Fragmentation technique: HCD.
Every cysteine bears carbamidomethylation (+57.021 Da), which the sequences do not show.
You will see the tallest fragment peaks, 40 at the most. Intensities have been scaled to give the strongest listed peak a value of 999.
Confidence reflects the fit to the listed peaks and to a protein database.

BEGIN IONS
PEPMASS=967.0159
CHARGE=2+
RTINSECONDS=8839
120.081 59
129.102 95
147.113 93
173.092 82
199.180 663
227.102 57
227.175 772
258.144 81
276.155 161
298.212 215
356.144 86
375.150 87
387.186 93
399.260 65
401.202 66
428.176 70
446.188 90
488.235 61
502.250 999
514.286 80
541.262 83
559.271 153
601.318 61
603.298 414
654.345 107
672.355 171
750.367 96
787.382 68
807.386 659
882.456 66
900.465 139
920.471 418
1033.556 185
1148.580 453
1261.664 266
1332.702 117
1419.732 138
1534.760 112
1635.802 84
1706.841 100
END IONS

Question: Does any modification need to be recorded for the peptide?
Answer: Negative.

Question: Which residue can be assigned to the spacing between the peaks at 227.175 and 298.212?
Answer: Observed 71.037, residue mass 71.037, matched to alanine (A).

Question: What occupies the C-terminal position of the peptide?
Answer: Lysine, written K.

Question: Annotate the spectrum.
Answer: {"120.081": "imm F", "129.102": "y1-H2O", "147.113": "y1", "173.092": "AT internal", "199.180": "a2", "227.102": "PE internal", "227.175": "b2", "258.144": "y2-H2O", "276.155": "y2", "298.212": "b3", "356.144": "PEE internal", "375.150": "ATDS internal", "387.186": "y3-H2O", "399.260": "b4", "401.202": "LATD internal", "502.250": "y4", "514.286": "b5", "601.318": "b6", "603.298": "y5", "654.345": "b7-H2O", "672.355": "b7", "750.367": "y6", "807.386": "y7", "882.456": "b9-H2O", "900.465": "b9", "920.471": "y8", "1033.556": "y9", "1148.580": "y10", "1261.664": "y11", "1332.702": "y12", "1419.732": "y13", "1534.760": "y14", "1635.802": "y15", "1706.841": "y16"}

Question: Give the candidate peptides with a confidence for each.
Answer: LLATDSAIDILGFTPEEK, probability 99%

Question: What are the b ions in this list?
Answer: b2, b3, b4, b5, b6, b7 and b9.

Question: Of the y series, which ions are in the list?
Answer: y1, y2, y4, y5, y6, y7, y8, y9, y10, y11, y12, y13, y14, y15 and y16.

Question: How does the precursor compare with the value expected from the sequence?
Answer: The computed m/z is 967.0119; the error is therefore +4.2 ppm.